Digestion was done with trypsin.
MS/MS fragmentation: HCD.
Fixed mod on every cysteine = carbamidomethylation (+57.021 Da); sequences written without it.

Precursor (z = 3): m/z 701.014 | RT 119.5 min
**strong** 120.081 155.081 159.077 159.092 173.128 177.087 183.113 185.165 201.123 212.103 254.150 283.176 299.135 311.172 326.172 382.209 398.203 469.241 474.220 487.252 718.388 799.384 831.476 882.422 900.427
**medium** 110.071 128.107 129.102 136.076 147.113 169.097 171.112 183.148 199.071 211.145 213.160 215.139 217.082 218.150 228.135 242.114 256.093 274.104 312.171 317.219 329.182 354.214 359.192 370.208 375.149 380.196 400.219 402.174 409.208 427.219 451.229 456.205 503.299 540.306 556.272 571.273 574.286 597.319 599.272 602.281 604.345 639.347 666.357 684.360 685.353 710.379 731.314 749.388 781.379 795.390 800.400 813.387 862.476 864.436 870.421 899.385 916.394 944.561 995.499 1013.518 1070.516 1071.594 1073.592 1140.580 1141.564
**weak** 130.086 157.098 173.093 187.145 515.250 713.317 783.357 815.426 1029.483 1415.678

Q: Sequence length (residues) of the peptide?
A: 23 residues.

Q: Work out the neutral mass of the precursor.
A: With 1.00728 as the proton mass, (m/z − 1.00728) × 3 = 2100.020 Da.

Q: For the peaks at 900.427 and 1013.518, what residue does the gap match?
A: The difference is 113.091, which corresponds to leucine or isoleucine (L/I), residue mass 113.084.

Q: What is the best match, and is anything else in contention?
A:
- VTASDPLDTLGSEGALSPGGVAS, probability 0.99

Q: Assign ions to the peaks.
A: 159.077 [y2-H2O], 173.128 [a2], 177.087 [y2], 183.113 [b2-H2O], 201.123 [b2], 212.103 [int PGG], 228.135 [int GVA], 242.114 [int SPG], 254.150 [b3-H2O], 256.093 [int ASD-H2O], 274.104 [int ASD], 299.135 [int SPGG], 311.172 [int PGGV], 326.172 [int DPL], 329.182 [int GALS], 359.192 [b4], 375.149 [int TASD], 382.209 [int PGGVA], 427.219 [int PLDT], 456.205 [b5-H2O], 469.241 [y6-H2O], 474.220 [b5], 487.252 [y6], 540.306 [int PLDTL], 556.272 [y7-H2O], 571.273 [b6], 574.286 [y7], 684.360 [b7], 781.379 [b8-H2O], 799.384 [b8], 815.426 [y10], 882.422 [b9-H2O], 900.427 [b9], 995.499 [b10-H2O], 1013.518 [b10]